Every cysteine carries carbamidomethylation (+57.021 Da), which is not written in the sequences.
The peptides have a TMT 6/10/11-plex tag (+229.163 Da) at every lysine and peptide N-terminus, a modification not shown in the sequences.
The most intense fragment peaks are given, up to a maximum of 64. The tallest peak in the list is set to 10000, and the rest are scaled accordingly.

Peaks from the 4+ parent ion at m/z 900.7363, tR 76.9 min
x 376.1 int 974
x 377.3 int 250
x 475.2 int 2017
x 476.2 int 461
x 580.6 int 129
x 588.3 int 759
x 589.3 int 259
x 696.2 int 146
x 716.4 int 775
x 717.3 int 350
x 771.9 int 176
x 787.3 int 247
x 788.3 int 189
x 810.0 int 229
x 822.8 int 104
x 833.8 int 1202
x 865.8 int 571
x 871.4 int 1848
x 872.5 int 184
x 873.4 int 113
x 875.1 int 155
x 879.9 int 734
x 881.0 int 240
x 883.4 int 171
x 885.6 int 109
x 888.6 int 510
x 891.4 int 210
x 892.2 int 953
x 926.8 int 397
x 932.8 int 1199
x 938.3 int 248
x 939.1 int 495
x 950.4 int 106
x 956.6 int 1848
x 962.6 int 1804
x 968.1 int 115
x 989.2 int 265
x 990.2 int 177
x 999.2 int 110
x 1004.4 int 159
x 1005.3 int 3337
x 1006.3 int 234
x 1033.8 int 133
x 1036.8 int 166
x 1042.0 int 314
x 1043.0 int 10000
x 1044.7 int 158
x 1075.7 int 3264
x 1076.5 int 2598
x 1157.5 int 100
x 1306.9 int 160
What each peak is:
  376.1 y_1
  377.3 y_1 isotope
  475.2 y_2
  476.2 y_2 isotope
  588.3 y_3
  589.3 y_3 isotope
  716.4 y_4
  717.3 y_4 isotope
  787.3 y_5
  833.8 y_13++ or b_16+++
  871.4 y_6-NH3
  872.5 y_6-NH3 isotope
  1005.3 y_16++ or y_23+++
  1043.0 b_22+++
  1075.7 b_23+++
Ranked matches:
#1 KKTDDDAEAICSMCNALTTAQIVK, 0.99
Calculated monoisotopic mass: 3598.9180 Da; Precursor error: -0.5 ppm; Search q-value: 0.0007; Protein: Unconventional myosin-Va (Myo5a, Q99104)

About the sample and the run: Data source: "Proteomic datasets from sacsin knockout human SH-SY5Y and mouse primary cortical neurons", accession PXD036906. The sample analysed here came from Mus musculus. Protease used: trypsin. Acquired with CID fragmentation. Fragments were measured at unit resolution, so match them within 0.5 m/z.